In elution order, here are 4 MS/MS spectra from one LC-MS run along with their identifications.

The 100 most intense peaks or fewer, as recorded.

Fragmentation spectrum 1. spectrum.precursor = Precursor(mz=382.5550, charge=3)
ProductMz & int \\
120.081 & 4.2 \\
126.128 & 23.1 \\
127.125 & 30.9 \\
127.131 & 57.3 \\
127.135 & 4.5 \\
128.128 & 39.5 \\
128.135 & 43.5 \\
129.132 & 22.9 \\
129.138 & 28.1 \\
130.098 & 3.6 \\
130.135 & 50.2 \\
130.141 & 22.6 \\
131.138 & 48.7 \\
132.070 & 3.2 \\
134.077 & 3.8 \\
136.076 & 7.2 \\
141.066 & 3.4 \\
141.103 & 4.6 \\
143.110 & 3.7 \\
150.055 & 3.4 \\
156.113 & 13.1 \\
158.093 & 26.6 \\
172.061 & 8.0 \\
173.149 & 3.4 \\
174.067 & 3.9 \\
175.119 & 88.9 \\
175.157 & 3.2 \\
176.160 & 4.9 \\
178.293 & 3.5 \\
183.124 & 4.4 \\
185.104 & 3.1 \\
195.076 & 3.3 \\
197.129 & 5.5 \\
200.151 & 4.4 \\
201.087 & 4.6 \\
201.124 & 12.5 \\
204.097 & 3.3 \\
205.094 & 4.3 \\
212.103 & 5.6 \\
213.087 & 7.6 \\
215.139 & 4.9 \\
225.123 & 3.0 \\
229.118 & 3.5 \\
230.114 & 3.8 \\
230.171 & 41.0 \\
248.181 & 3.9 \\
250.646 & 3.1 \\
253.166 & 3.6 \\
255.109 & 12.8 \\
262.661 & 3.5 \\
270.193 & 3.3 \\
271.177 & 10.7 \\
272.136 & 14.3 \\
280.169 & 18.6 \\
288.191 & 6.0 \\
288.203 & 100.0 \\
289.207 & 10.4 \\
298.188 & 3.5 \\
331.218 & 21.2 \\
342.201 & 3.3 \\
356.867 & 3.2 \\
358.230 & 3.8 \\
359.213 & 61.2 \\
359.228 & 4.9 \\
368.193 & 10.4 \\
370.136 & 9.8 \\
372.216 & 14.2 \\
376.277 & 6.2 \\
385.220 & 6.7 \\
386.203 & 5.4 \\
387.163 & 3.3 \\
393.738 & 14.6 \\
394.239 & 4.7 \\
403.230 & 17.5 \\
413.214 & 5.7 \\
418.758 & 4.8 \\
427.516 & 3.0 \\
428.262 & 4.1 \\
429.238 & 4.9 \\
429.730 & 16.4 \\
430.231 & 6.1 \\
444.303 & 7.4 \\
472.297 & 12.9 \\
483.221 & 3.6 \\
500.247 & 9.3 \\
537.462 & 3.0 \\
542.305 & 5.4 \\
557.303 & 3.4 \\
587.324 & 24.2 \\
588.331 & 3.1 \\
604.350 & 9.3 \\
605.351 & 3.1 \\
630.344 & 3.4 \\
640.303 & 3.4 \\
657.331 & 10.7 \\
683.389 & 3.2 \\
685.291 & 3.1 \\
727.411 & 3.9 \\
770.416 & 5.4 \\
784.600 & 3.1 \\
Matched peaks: 175.119 (y1 +R), 288.203 (y2 +L), 403.230 (y3 +D), 280.169 (y4++ +R), 359.213 (b1 +(+229.16)-E), 472.297 (b2 +L), 587.324 (b3 +D), 372.216 (b4++ +R), 429.730 (b5++ +D), 158.093 (y1-NH3), 270.193 (y2-H2O), 271.177 (y2-NH3), 385.220 (y3-H2O), 386.203 (y3-NH3), 542.305 (y4-NH3), 657.331 (y5-NH3), 770.416 (y6-NH3), 331.218 (a1), 444.303 (a2), 201.124 (internal LD-CO), 229.118 (internal LD), 272.136 (internal DR), 387.163 (internal DRD), 500.247 (internal LDRD), 230.171 (cleaved tag), 126.128 (reporter ion), 127.125 (reporter ion), 127.131 (reporter ion), 127.135 (reporter ion), 128.128 (reporter ion), 128.135 (reporter ion), 129.132 (reporter ion), 129.138 (reporter ion), 130.135 (reporter ion), 130.141 (reporter ion), 131.138 (reporter ion), 289.207 (y2 M+1), 430.231 (b5++ M+1), 588.331 (b3 M+1)
Candidate peptides:
#1 (+229.16)-ELDRDLR, 0.99
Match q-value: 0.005
Protein: Protein bassoon (Bsn, O88737)
Residues: 2952-2958
Precursor neutral mass: 1144.643 Da

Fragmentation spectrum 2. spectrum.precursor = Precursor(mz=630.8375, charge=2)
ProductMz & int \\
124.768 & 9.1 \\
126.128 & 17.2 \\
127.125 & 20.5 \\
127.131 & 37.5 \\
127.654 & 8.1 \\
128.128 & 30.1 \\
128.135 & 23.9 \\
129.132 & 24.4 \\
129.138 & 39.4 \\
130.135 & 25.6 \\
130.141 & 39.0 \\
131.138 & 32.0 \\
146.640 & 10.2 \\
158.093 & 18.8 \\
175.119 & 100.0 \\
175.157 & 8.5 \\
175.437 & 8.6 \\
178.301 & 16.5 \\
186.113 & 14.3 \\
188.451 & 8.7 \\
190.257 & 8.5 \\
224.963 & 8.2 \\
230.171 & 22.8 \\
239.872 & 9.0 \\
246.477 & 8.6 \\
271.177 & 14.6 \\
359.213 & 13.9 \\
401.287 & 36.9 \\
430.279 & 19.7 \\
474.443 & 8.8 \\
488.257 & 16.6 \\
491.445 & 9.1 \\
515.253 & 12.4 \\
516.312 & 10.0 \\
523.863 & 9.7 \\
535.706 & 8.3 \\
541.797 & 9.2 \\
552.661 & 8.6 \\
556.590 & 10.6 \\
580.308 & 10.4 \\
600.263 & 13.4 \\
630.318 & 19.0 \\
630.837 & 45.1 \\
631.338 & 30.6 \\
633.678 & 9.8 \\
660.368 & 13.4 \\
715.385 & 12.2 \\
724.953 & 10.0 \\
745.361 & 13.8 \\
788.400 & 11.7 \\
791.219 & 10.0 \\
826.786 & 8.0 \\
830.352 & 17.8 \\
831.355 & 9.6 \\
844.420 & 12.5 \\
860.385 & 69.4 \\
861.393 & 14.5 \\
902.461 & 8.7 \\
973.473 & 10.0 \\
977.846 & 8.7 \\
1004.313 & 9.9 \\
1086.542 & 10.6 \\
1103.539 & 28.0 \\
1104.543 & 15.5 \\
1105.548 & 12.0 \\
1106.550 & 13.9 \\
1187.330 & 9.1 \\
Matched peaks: 175.119 (y1 +R), 401.287 (y3 +LL), 516.312 (y4 +D), 902.461 (y7 +EQE), 359.213 (b1 +(+229.16)-E), 488.257 (b2 +E), 745.361 (b4 +QE), 860.385 (b5 +D), 973.473 (b6 +L), 1086.542 (b7 +L), 158.093 (y1-NH3), 271.177 (y2-NH3), 630.837 (prec++), 230.171 (cleaved tag), 126.128 (reporter ion), 127.125 (reporter ion), 127.131 (reporter ion), 128.128 (reporter ion), 128.135 (reporter ion), 129.132 (reporter ion), 129.138 (reporter ion), 130.135 (reporter ion), 130.141 (reporter ion), 131.138 (reporter ion), 631.338 (prec++ M+1), 861.393 (b5 M+1)
Candidate peptides:
#1 (+229.16)-EEQEDLLR, 0.99
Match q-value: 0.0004
Protein: Cingulin-like protein 1 (Cgnl1, Q6AW69)
Residues: 743-750
Precursor neutral mass: 1259.660 Da

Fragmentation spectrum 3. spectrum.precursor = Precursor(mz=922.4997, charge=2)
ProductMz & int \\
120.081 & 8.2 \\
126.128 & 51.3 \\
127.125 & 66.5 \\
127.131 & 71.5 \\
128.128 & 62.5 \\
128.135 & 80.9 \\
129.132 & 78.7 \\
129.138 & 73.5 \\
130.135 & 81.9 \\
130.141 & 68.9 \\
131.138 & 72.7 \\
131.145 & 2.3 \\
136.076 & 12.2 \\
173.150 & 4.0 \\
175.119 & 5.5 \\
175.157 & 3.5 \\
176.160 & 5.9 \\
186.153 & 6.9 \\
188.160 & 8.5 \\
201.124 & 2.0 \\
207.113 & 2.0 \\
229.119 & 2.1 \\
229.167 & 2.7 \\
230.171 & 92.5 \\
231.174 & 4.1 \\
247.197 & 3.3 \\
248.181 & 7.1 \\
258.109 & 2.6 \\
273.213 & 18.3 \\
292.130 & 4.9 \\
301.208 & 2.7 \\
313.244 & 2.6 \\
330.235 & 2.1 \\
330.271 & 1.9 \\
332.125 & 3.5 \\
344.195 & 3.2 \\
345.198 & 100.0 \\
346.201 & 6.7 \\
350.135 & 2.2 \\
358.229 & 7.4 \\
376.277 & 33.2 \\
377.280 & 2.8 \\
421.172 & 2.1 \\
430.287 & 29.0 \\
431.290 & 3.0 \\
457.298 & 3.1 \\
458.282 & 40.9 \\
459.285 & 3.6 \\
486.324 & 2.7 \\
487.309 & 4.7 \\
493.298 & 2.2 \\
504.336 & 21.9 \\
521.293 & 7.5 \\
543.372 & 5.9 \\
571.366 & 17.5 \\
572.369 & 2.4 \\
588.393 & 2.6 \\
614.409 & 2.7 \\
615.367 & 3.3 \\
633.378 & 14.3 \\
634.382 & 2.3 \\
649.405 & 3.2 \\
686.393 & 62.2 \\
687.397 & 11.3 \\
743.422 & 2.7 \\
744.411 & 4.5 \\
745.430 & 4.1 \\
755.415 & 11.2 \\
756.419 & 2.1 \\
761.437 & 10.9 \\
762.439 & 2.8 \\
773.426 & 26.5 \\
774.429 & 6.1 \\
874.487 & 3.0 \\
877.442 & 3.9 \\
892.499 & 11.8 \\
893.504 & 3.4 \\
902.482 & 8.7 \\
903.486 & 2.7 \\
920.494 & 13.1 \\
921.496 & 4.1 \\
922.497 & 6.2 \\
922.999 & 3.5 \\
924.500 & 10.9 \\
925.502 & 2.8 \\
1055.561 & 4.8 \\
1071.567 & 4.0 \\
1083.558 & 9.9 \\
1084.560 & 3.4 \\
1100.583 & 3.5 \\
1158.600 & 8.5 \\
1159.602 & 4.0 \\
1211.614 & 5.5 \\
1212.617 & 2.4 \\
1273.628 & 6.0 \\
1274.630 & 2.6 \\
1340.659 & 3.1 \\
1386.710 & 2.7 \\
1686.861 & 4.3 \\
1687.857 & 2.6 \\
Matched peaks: 376.277 (y1 +K(+229.16)), 504.336 (y2 +Q), 633.378 (y3 +E), 761.437 (y4 +Q), 924.500 (y5 +Y), 1071.567 (y6 +F), 1158.600 (y7 +S), 1273.628 (y8 +D), 1386.710 (y9 +I), 345.198 (b1 +(+229.16)-D), 458.282 (b2 +I), 571.366 (b3 +I), 686.393 (b4 +D), 773.426 (b5 +S), 920.494 (b6 +F), 1083.558 (b7 +Y), 1211.614 (b8 +Q), 1340.659 (b9 +E), 486.324 (y2-H2O), 487.309 (y2-NH3), 615.367 (y3-H2O), 743.422 (y4-H2O), 744.411 (y4-NH3), 755.415 (b5-H2O), 902.482 (b6-H2O), 430.287 (a2), 543.372 (a3), 745.430 (a5), 892.499 (a6), 1055.561 (a7), 922.497 (prec++), 201.124 (internal ID-CO), 229.119 (internal ID), 258.109 (internal QE), 292.130 (internal YQ), 332.125 (internal DSF-H2O), 350.135 (internal DSF), 421.172 (internal YQE), 120.081 (immonium F), 136.076 (immonium Y), 230.171 (cleaved tag), 126.128 (reporter ion), 127.125 (reporter ion), 127.131 (reporter ion), 128.128 (reporter ion), 128.135 (reporter ion), 129.132 (reporter ion), 129.138 (reporter ion), 130.135 (reporter ion), 130.141 (reporter ion), 131.138 (reporter ion), 131.145 (reporter ion), 231.174 (cleaved tag M+1), 346.201 (b1 M+1), 377.280 (y1 M+1), 431.290 (a2 M+1), 459.285 (b2 M+1), 572.369 (b3 M+1), 634.382 (y3 M+1), 687.397 (b4 M+1), 756.419 (b5-H2O M+1), 762.439 (y4 M+1), 774.429 (b5 M+1), 893.504 (a6 M+1), 903.486 (b6-H2O M+1), 921.496 (b6 M+1), 922.999 (prec++ M+1), 925.502 (y5 M+1), 1084.560 (b7 M+1), 1159.602 (y7 M+1), 1212.617 (b8 M+1), 1274.630 (y8 M+1)
Candidate peptides:
#1 (+229.16)-DIIDSFYQEQK(+229.16), 0.99
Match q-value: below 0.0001
Protein: Long-chain-fatty-acid--CoA ligase ACSBG1 (Acsbg1, Q99PU5)
Residues: 710-720
Precursor neutral mass: 1842.985 Da

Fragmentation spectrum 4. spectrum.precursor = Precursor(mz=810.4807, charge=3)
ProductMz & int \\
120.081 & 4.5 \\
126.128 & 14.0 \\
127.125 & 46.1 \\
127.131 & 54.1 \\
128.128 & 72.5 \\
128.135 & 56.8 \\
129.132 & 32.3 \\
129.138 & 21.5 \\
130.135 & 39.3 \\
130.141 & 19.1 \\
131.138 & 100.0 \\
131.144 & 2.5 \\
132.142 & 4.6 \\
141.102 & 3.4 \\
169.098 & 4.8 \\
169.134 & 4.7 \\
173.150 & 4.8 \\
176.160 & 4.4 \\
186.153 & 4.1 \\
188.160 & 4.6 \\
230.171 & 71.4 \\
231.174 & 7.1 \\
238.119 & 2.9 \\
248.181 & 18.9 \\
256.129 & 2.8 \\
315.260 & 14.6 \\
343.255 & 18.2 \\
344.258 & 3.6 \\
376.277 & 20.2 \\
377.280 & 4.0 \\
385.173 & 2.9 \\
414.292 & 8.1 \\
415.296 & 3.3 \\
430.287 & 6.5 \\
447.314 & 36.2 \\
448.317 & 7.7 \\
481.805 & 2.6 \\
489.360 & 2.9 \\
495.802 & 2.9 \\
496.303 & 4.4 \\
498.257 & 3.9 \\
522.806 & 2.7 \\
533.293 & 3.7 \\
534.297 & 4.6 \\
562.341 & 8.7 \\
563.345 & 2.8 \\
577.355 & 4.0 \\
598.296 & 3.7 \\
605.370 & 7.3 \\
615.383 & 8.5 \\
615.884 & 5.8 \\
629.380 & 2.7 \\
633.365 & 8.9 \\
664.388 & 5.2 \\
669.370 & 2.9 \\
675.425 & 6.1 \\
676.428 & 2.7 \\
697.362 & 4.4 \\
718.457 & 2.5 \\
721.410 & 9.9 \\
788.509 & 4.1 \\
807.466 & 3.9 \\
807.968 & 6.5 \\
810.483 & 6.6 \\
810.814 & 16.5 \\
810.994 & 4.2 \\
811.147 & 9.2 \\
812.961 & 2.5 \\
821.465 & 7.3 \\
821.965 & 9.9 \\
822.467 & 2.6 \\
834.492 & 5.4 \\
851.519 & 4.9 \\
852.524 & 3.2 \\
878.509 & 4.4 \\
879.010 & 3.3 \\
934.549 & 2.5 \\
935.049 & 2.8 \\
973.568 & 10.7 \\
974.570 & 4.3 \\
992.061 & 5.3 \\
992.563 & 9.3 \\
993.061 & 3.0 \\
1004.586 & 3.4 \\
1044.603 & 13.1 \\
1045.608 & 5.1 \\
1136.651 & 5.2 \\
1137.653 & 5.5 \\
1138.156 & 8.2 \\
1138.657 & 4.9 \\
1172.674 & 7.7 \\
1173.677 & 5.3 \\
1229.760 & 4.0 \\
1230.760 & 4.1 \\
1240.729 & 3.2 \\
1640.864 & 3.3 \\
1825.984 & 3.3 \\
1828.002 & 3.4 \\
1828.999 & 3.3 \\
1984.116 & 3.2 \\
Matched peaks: 376.277 (y1 +K(+229.16)), 447.314 (y2 +A), 562.341 (y3 +D), 675.425 (y4 +L), 788.509 (y5 +L), 1004.586 (y7 +SE), 1172.674 (y9 +PA), 343.255 (b1 +(+229.16)-L), 430.287 (b2 +S), 577.355 (b3 +F), 664.388 (b4 +S), 721.410 (b5 +G), 834.492 (b6 +L), 495.802 (b7++ +R), 629.380 (b10++ +APV), 821.465 (b14++), 934.549 (b16++ +LL), 992.061 (b17++ +D), 973.568 (b7-NH3), 1044.603 (b8-NH3), 522.806 (b8-NH3++), 1240.729 (b10-NH3), 315.260 (a1), 810.483 (prec+++), 141.102 (internal AP-CO), 169.098 (internal AP), 238.119 (internal PAS-H2O), 256.129 (internal PAS), 385.173 (internal PASE), 498.257 (internal PASEL), 120.081 (immonium F), 230.171 (cleaved tag), 126.128 (reporter ion), 127.125 (reporter ion), 127.131 (reporter ion), 128.128 (reporter ion), 128.135 (reporter ion), 129.132 (reporter ion), 129.138 (reporter ion), 130.135 (reporter ion), 130.141 (reporter ion), 131.138 (reporter ion), 131.144 (reporter ion), 132.142 (reporter ion M+1), 231.174 (cleaved tag M+1), 344.258 (b1 M+1), 377.280 (y1 M+1), 448.317 (y2 M+1), 563.345 (y3 M+1), 676.428 (y4 M+1), 810.814 (prec+++ M+1), 811.147 (prec+++ M+2), 821.965 (b14++ M+1), 822.467 (b14++ M+2), 935.049 (b16++ M+1), 974.570 (b7-NH3 M+1), 992.563 (b17++ M+1), 993.061 (b17++ M+2), 1045.608 (b8-NH3 M+1), 1173.677 (y9 M+1)
Candidate peptides:
#1 (+229.16)-LSFSGLRAPVPASELLDAK(+229.16), 0.99
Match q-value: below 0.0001
Protein: Plectin (Plec, Q9QXS1)
Residues: 3447-3465
Precursor neutral mass: 2428.420 Da

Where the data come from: Sample source (organism): Mus musculus. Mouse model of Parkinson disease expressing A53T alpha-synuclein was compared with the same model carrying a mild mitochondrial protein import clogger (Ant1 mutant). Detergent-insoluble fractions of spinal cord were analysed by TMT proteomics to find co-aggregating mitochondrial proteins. Recorded for this sample: material: spinal cord, Triton X-100 insoluble fraction; extract: 0.5% Triton X-100 insoluble fraction. Proteins were subjected to digestion with trypsin. Source instrument: Orbitrap Fusion Lumos.